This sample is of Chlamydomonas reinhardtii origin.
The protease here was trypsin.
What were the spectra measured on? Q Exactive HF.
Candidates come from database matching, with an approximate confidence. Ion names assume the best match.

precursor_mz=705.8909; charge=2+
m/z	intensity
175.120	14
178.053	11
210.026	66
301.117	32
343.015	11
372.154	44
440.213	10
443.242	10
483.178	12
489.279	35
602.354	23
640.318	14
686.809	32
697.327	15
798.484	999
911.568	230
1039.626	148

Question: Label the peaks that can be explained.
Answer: 175.120 is y1, 489.279 is y5, 602.354 is y6, 798.484 is y8, 911.568 is y9, 1039.626 is y10, 301.117 is b3, 372.154 is b4, 483.178 is b5-NH3

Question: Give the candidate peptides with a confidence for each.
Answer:
1. ADNAQLPVIGSAVR (very strong)

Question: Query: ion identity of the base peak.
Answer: The annotation at m/z 798.484 is y8, which stands for the last 8 residues (PVIGSAVR), charge 1+.